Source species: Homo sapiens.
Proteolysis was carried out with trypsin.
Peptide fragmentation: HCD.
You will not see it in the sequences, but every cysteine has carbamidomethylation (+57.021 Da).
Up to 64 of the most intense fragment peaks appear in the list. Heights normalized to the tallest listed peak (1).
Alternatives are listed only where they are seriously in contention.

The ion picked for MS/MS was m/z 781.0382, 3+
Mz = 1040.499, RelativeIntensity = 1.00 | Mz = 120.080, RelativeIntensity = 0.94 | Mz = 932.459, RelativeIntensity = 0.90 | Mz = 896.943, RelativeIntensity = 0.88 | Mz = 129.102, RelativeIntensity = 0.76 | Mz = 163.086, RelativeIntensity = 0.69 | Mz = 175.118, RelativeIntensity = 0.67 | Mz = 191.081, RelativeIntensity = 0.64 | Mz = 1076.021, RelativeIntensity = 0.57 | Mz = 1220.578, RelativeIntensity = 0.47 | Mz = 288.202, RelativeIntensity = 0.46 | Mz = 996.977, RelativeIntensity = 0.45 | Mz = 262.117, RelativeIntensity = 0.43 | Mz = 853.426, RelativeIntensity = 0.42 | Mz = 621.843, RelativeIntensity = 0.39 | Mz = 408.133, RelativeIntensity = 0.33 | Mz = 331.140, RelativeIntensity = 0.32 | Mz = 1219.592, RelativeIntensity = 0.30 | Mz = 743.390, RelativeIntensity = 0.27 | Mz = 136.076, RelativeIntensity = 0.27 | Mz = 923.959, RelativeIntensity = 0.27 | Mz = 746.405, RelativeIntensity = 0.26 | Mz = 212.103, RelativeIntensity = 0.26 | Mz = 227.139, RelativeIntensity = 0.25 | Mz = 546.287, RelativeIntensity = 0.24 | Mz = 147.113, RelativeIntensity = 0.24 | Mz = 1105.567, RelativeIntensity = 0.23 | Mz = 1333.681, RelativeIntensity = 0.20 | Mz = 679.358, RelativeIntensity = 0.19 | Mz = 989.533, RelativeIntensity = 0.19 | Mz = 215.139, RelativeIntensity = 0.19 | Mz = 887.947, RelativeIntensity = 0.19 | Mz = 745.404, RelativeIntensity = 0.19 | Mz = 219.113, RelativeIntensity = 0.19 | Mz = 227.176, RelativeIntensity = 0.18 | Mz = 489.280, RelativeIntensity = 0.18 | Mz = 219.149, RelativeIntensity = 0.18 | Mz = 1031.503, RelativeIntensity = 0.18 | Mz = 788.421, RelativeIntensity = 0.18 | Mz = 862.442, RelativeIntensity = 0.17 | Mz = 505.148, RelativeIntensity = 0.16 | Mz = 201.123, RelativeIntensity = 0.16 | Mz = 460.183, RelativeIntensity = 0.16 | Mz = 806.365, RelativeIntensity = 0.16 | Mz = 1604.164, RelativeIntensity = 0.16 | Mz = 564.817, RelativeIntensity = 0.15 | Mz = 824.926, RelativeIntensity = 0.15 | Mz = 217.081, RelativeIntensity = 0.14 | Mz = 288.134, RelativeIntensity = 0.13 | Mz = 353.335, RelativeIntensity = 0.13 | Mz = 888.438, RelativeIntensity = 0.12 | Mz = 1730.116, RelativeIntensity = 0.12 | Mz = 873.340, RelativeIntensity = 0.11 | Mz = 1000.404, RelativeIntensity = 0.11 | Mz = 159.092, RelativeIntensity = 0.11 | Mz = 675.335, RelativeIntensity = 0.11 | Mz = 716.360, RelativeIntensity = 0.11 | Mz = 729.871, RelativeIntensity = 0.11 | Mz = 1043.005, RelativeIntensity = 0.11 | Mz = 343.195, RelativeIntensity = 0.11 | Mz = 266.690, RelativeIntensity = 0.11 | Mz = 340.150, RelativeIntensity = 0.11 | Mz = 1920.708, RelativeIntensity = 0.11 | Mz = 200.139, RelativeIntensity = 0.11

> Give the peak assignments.
y(1) +R 175.118
y(2) +I 288.202
y(4) +EE 546.287
y(5) +E 675.335
y(6) +L 788.421
y(9)²⁺ +IAR 564.817
y(10)²⁺ +N 621.843
y(11)²⁺ +D 679.358
y(12)²⁺ +Q 743.390
y(13)²⁺ +Y 824.926
y(14)²⁺ +G 853.426
y(15)²⁺ +S 896.943
y(16)²⁺ +A 932.459
y(17)²⁺ +E 996.977
y(18)²⁺ +S 1040.499
y(19)²⁺ +A 1076.021
b(1) +[+43.0058]-F 191.081
b(2) +A 262.117
y(15)-H2O²⁺ 887.947
y(15)-NH3²⁺ 888.438
y(16)-NH3²⁺ 923.959
y(18)-H2O²⁺ 1031.503
b(3)-H2O 331.140
b(4)-H2O 460.183
a(1) 163.086
int. SE 217.081
imm F 120.080
imm Y 136.076

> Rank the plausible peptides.
[+43.0058]-FASEASGYQDNIARLEEEIR (almost certain, 99%)